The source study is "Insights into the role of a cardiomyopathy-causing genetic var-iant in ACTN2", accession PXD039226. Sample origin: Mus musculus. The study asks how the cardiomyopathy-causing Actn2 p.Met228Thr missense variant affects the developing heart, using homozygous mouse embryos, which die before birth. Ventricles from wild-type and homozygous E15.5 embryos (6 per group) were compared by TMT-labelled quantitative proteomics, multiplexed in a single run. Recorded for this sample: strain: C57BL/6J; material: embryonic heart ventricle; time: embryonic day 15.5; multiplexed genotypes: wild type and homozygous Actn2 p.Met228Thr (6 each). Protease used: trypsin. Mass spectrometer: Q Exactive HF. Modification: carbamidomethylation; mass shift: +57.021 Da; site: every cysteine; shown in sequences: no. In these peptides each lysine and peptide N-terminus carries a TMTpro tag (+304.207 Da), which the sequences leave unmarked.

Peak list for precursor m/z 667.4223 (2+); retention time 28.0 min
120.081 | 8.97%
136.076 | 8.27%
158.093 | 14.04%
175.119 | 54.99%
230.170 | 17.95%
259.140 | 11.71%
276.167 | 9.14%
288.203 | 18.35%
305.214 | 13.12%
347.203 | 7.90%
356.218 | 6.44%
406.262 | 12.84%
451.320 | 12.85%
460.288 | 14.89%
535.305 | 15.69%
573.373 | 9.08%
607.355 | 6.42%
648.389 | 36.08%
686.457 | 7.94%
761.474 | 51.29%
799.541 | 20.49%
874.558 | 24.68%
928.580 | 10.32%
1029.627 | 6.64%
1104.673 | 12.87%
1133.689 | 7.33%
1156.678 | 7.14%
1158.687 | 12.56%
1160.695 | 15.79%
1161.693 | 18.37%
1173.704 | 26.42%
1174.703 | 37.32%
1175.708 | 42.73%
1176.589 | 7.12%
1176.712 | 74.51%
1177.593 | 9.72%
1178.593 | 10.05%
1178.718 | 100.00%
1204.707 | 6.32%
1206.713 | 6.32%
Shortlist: {"TEIIILATR": 0.99}
PTMs: only the fixed ones | Formula: C54[13C]7H109N13[15N]2O17 | Precursor error: -0.1 ppm | Explained intensity: 40% | Backbone bonds with an ion: 8 of 8 | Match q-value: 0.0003
Ions assigned:
158.093 → y1-NH3
175.119 → y1
259.140 → y2-NH3
276.167 → y2
305.214 → tag ion
347.203 → y3
356.218 → EII internal
406.262 → b1
460.288 → y4
535.305 → b2
573.373 → y5
648.389 → b3
686.457 → y6
761.474 → b4
799.541 → y7
874.558 → b5
928.580 → y8